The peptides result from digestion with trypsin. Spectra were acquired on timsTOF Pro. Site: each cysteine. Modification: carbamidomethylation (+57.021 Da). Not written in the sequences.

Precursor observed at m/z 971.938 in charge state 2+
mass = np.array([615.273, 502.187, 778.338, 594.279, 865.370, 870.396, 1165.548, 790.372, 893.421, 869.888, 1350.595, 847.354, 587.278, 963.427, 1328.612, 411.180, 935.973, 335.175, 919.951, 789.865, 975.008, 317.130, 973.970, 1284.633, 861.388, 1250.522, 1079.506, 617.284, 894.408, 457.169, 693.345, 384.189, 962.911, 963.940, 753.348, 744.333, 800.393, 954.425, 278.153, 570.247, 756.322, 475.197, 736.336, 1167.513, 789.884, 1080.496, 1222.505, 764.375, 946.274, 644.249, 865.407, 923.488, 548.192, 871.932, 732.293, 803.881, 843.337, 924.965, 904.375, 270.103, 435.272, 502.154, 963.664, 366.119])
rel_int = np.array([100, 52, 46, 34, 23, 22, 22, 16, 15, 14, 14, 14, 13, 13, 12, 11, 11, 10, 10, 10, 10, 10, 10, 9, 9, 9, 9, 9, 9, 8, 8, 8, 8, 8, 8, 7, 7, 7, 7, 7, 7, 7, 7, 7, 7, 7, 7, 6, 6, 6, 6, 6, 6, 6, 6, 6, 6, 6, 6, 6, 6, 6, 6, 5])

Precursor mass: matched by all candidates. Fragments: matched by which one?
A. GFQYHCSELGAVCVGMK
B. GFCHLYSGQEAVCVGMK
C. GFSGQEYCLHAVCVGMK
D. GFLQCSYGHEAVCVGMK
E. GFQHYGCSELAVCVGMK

The answer is GFCHLYSGQEAVCVGMK, option B. Ion matches (b and y): 7 for A, 15 for B, 7 for C, 8 for D and 7 for E.

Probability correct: 0.99
Explained peaks: {"278.153": "y2", "335.175": "y3", "594.279": "y5", "693.345": "y6", "764.375": "y7", "893.421": "y8", "1165.548": "y11", "1328.612": "y12", "789.865": "y14^2", "869.888": "y15^2", "502.187": "b4", "615.273": "b5", "778.338": "b6", "865.370": "b7", "1250.522": "b11", "861.388": "y15-17^2", "847.354": "b7-18", "904.375": "b8-18", "587.278": "a5", "962.911": "prec-18^2", "963.427": "prec-17^2", "317.130": "CVG internal", "411.180": "CHL internal", "790.372": "y14^2+i", "870.396": "y15^2+i"}